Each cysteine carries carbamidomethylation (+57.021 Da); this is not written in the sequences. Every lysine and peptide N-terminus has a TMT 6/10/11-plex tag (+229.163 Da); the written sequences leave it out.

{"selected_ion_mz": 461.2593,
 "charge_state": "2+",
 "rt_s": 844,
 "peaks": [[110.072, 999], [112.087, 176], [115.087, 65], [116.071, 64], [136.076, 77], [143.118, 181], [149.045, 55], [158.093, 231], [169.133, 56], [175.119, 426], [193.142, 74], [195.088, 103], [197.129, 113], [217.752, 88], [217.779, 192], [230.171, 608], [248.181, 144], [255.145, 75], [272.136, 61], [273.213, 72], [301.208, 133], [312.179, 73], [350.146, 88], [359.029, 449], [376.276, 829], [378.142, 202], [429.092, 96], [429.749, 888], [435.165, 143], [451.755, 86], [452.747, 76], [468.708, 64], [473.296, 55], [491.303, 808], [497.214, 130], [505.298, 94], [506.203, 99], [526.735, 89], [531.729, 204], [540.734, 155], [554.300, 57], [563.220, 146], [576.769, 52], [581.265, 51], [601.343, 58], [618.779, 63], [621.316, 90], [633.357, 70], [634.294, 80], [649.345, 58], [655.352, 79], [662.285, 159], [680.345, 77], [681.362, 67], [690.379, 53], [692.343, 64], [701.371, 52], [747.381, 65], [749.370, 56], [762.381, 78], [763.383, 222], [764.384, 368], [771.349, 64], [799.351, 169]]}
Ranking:
  AFGQGGR, probability 90%
Modified residues: only the fixed ones
Theoretical neutral mass: 920.5031 Da
Mass error: +1.0 ppm
Matched intensity: 19%
Cleavages seen: 5 of 6
Fragment annotation: 230.171 whole tag | 175.119 y1 | 158.093 y1-NH3 | 112.087 immonium R-NH3 | 301.208 b1 | 505.298 b3 | 621.316 y6 | 452.747 precursor-NH3^2 | 273.213 a1 | 633.357 b4 | 272.136 y3-NH3 | 690.379 b5

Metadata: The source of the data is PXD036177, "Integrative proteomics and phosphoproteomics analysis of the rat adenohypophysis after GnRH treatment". Source organism: Rattus norvegicus. Experimental condition: material: adenohypophysis; multiplexed conditions: negative control and GnRH (gonadorelin) treated. Cleaved with trypsin. Fragment spectra were generated by HCD and measured on Q Exactive HF.